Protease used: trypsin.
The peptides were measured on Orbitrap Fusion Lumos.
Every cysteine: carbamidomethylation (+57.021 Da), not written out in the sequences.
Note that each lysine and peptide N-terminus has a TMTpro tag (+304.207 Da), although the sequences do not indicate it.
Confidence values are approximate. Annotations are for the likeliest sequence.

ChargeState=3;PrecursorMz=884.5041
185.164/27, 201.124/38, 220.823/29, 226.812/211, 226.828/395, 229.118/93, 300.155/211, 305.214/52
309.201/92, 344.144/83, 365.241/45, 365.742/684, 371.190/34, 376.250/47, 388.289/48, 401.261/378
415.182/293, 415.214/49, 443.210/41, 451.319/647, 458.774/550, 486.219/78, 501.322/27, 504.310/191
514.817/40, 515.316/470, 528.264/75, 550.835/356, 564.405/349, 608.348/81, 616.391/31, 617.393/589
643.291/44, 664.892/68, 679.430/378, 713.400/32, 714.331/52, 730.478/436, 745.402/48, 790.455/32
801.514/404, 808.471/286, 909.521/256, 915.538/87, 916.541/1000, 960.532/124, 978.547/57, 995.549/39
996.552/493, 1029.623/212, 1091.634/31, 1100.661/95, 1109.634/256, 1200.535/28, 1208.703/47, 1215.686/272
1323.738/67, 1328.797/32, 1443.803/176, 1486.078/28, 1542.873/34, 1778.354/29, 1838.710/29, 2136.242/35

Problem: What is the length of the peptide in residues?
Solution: Peptide length = 19 residues.

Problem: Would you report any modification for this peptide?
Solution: Negative.

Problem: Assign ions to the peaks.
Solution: {"201.124": "int. LS", "229.118": "int. DL", "300.155": "int. LAD", "305.214": "intact tag", "344.144": "int. DLD", "371.190": "int. ADLA", "376.250": "b1", "415.182": "int. DLAD", "443.210": "int. DLDV", "451.319": "y1", "504.310": "b2", "564.405": "y2", "617.393": "b3", "679.430": "y3", "730.478": "b4", "790.455": "y4-H2O", "801.514": "b5", "808.471": "y4", "909.521": "y5", "916.541": "b6", "978.547": "y6-H2O", "996.552": "y6", "1029.623": "b7", "1091.634": "y7-H2O", "1100.661": "b8", "1109.634": "y7", "1208.703": "y8", "1215.686": "b9", "1323.738": "y9", "1443.803": "b11", "1542.873": "b12"}

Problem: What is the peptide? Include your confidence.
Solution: AQLLADLADLDVLSTEDLK
Probability: 0.99
Lower-ranked matches: none

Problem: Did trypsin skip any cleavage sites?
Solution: Count: 0.

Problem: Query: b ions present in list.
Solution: b1, b2, b3, b4, b5, b6, b7, b8, b9, b11 and b12.

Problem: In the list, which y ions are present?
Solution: y1, y2, y3, y4, y5, y6, y7, y8 and y9.

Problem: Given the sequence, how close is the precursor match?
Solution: The m/z calculates to 884.5048, so the error is -0.8 ppm.